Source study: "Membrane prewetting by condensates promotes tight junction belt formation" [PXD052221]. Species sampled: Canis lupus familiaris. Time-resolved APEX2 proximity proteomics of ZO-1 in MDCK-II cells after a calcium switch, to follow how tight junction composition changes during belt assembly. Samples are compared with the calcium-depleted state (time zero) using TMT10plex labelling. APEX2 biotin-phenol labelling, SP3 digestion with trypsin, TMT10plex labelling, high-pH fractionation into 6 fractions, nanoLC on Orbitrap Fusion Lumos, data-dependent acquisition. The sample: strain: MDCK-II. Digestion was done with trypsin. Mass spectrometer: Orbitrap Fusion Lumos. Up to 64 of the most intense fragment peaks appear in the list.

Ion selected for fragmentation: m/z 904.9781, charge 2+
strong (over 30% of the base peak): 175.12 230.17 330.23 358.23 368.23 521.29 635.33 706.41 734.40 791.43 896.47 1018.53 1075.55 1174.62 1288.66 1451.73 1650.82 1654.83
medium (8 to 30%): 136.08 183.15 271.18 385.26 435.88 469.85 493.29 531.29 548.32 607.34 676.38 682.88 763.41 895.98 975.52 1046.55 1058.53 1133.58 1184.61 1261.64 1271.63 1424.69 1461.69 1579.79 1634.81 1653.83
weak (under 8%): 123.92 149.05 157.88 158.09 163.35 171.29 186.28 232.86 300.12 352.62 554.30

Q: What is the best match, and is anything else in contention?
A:
1) (+229.16)-QYNVGPSASQYPLR - 0.99

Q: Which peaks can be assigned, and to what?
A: 136.08 imm. Y, 158.09 y1-17, 175.12 y1, 230.17 whole tag, 271.18 y2-17, 330.23 a1, 358.23 b1, 368.23 y3-17, 385.26 y3, 493.29 a2, 521.29 b2, 531.29 y4-17, 548.32 y4, 607.34 a3, 635.33 b3, 676.38 y5, 706.41 a4, 734.40 b4, 763.41 y6, 791.43 b5, 895.98 precursor-18^2, 896.47 precursor-17^2, 1018.53 y9, 1046.55 b8, 1058.53 y10-17, 1075.55 y10, 1133.58 b9, 1174.62 y11, 1261.64 b10, 1271.63 y12-17, 1288.66 y12, 1424.69 b11, 1451.73 y13

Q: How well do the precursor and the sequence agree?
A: Compared with the calculated m/z (904.9783), the error amounts to -0.2 ppm.

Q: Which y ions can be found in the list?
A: y1, y3, y4, y5, y6, y9, y10, y11, y12 and y13.

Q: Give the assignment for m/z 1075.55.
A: m/z 1075.55: y10, the last 10 residues (GPSASQYPLR), charge 1+.